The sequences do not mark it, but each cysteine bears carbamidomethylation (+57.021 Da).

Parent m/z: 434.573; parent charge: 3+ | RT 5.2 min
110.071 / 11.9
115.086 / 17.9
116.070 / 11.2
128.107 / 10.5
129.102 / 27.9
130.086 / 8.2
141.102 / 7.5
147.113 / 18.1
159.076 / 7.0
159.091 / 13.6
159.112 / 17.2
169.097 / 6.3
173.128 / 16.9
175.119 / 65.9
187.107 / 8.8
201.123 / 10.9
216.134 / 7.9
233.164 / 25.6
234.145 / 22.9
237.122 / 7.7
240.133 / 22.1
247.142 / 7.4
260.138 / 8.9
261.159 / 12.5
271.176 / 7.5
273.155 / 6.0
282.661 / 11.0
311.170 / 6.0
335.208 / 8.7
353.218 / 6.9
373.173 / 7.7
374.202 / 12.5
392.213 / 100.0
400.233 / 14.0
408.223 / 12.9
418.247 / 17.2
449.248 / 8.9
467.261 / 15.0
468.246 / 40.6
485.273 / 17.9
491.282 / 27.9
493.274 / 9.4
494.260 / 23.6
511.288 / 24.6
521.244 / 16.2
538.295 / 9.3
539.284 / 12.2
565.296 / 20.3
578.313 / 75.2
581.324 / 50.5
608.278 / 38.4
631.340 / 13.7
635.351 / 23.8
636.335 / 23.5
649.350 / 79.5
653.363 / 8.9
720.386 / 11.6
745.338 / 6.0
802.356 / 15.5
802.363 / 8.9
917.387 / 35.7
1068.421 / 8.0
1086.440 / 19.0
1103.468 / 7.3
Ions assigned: {"y1 +K": 147.113, "y2 +S": 234.145, "y4 +TG": 392.213, "y5 +V": 491.282, "y6 +S": 578.313, "y7 +A": 649.350, "y8 +A": 720.386, "b4": 485.273, "b6 +PA": 653.363, "y1-H2O": 129.102, "y1-NH3": 130.086, "y2-H2O": 216.134, "y3-H2O": 273.155, "y4-H2O": 374.202, "y7-H2O": 631.340, "b2-NH3": 240.133, "b3-NH3": 353.218, "b4-H2O": 467.261, "b4-NH3": 468.246, "b5-NH3": 565.296, "b5-H2O 2+": 282.661, "b6-H2O": 635.351, "b6-NH3": 636.335, "PA-CO internal": 141.102, "AS internal": 159.076, "SV-CO internal": 159.112, "PA internal": 169.097, "VT-CO internal": 173.128, "SV internal": 187.107, "VT internal": 201.123}
Best candidate: QKLDPAASVTGSK
Probability: 0.99
Alternative assignments: nothing close
Calculated mass: 1300.6987 Da; Matched intensity: 55%; Neutral mass: 1300.697 Da; Residues the ladder does not order: Q1-D4, T10-G11

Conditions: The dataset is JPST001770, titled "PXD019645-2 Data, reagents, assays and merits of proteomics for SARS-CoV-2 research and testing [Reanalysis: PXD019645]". Proteins were subjected to digestion with trypsin. Measurements were performed with Orbitrap Fusion Lumos as the instrument.